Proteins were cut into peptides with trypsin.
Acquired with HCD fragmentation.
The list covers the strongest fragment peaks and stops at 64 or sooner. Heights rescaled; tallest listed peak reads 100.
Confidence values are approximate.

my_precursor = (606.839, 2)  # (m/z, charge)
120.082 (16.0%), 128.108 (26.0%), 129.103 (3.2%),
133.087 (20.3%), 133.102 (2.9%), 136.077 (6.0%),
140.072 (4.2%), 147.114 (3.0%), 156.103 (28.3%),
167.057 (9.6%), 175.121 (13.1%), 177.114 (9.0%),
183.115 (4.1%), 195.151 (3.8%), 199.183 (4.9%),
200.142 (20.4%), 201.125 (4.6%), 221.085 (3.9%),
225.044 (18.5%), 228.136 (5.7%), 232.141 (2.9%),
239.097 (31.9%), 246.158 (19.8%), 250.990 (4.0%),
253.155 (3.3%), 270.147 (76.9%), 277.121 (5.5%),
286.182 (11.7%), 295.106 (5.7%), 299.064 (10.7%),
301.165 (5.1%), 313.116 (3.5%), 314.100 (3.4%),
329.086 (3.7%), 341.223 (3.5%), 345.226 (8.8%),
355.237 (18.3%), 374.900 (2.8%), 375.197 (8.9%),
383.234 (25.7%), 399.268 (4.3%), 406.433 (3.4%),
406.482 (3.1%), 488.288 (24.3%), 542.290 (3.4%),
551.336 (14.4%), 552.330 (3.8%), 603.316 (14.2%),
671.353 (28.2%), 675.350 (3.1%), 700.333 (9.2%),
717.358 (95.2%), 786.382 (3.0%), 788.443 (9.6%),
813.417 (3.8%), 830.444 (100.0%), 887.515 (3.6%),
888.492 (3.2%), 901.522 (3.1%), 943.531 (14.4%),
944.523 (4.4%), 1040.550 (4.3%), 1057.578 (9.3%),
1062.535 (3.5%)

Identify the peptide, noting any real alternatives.
[Acetyl]-INLLNDLEAR (prob. 0.99)

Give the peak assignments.
y1 (175.12), y2 (246.16), y4 (488.29), y5 (603.32), y6 (717.36), y7 (830.44), y8 (943.53), y9 (1057.58), b1 (156.10), b2 (270.15), b3 (383.23), y6-NH3 (700.33), y7-NH3 (813.42), y9-NH3 (1040.55), a1 (128.11), a3 (355.24), NL-CO internal (200.14), NL internal (228.14), NLL internal (341.22)

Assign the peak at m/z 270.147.
mz=270.147; ion=b2; description=the first 2 residues (IN), charge 1+